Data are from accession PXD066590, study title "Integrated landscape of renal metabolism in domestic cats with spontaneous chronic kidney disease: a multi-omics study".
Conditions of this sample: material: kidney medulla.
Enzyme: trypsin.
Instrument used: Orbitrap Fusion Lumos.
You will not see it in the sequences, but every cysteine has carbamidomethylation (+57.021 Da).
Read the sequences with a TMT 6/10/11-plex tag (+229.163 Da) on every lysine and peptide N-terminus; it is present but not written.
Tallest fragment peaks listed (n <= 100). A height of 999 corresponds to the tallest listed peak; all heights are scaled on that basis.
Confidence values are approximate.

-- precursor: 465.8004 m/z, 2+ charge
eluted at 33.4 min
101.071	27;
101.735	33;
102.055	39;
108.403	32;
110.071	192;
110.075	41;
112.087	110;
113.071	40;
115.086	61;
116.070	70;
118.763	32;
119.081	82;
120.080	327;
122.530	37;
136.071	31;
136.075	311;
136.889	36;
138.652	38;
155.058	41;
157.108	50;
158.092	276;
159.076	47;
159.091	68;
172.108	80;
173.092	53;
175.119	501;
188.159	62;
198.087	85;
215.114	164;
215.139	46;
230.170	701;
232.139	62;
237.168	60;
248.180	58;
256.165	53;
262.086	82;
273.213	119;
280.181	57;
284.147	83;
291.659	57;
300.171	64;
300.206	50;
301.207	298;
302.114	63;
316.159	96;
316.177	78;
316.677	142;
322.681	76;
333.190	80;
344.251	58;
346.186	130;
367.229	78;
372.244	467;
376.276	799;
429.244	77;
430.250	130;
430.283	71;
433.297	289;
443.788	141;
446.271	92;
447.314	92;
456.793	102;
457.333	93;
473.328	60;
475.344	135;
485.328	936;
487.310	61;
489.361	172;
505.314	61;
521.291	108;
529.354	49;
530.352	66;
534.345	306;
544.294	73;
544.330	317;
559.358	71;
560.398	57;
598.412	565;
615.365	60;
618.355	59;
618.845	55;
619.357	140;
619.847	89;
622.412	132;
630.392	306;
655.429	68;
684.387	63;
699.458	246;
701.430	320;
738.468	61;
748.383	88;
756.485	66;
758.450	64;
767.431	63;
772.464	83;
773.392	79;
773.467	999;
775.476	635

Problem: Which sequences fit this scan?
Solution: AALLTGR
Estimated probability: 99%
Lower-ranked matches: nothing close

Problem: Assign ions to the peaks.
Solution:
m/z 485.328: b(3)
m/z 230.170: cleaved tag
m/z 598.412: b(4)
m/z 175.119: y(1)
m/z 372.244: b(2)
m/z 630.392: y(6)
m/z 301.207: b(1)
m/z 158.092: y(1)-NH3
m/z 699.458: b(5)
m/z 215.114: y(2)-NH3
m/z 273.213: a(1)
m/z 112.087: imm R-NH3
m/z 456.793: precursor-H2O++
m/z 316.159: y(3)-NH3
m/z 457.333: a(3)
m/z 446.271: y(4)
m/z 333.190: y(3)
m/z 429.244: y(4)-NH3
m/z 559.358: y(5)
m/z 756.485: b(6)
m/z 232.139: y(2)
m/z 738.468: b(6)-H2O
m/z 344.251: a(2)
m/z 280.181: y(5)++
m/z 157.108: y(1)-H2O

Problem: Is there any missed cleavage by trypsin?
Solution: Missed cleavages: none.

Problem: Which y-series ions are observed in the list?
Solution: y1, y2, y3, y4, y5 and y6.

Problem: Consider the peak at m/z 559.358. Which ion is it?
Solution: Peak m/z 559.358 -> y(5): the last 5 residues (LLTGR), charge 1+.

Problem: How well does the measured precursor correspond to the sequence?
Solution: We calculate m/z 465.8003, so the error is +0.2 ppm.